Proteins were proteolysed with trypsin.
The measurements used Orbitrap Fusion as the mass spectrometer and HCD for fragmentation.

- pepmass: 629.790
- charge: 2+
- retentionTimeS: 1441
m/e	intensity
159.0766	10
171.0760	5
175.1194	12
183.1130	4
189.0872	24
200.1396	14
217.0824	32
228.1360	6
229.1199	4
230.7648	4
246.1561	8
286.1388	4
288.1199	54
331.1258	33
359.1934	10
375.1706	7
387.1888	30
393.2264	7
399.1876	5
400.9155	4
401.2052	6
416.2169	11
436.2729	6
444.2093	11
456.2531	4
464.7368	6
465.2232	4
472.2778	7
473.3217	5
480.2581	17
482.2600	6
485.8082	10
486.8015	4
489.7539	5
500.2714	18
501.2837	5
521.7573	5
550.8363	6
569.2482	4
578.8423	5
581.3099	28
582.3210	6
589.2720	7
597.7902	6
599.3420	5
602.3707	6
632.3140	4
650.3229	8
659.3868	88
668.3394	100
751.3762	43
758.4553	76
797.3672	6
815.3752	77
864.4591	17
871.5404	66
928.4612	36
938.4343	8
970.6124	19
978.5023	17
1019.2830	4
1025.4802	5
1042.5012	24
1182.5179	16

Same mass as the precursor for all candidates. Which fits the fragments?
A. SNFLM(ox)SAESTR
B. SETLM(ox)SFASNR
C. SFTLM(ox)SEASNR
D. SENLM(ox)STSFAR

SENLM(ox)STSFAR, candidate D. Counting the matched b and y ions gives 2 for A, 4 for B, 1 for C and 14 for D.

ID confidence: high, 99%
Annotation:
668.3394,y6+
815.3752,y7+
751.3762,y7-CH4SO+
928.4612,y8+
331.1258,b3+
217.0824,b2+
581.3099,y5+
1042.5012,y9+
189.0872,a2+
480.2581,y4+
864.4591,y8-CH4SO+
978.5023,y9-CH4SO+
200.1396,int NL-CO
175.1194,y1+
416.2169,a4+
444.2093,b4+
650.3229,y6-H2O+
246.1561,y2+
375.1706,int NLM(ox)
393.2264,y3+
597.7902,prec-CH4SO++
464.7368,y8++
228.1360,int NL
797.3672,y7-H2O+
521.7573,y9++
489.7539,y9-CH4SO++
1025.4802,y9-NH3+
399.1876,y7-H2O++
Apparently also in the isolation window: TGEVLVGEVAKR (2+), giving b2+ 159.0766, b3+ 288.1199, b4+ 387.1888, y4+ 473.3217, b5+ 500.2714, b6+ 599.3420, y6+ 659.3868, y7+ 758.4553, y8+ 871.5404, y9+ 970.6124